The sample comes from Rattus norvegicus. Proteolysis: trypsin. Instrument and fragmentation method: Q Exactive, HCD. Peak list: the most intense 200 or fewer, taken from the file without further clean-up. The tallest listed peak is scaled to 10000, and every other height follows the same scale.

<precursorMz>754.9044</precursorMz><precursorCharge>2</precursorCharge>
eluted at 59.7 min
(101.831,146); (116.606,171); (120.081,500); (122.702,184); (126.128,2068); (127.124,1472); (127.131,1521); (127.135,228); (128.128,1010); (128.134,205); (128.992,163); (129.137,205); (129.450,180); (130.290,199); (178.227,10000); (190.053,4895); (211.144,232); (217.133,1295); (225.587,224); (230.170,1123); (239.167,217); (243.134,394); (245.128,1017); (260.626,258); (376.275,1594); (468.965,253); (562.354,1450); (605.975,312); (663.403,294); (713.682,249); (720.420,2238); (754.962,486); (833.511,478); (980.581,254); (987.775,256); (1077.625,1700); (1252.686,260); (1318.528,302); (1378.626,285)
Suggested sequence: [+42.0106]-M[+15.9949]IEPFLGTWK[+229.1629] 99%
Bonds covered: 8 of 9 | Organism: Rattus norvegicus | Residues the ladder does not order: I2-E3
Fragment ions:
376.275: y1
562.354: y2
663.403: y3
720.420: y4
833.511: y5
980.581: y6
1077.625: y7
190.053: b1
217.133: internal PF-CO
243.134: internal IE
245.128: internal PF
120.081: imm. F
230.170: cleaved tag
126.128: tag reporter
127.124: tag reporter
127.131: tag reporter
127.135: tag reporter
128.128: tag reporter
128.134: tag reporter
129.137: tag reporter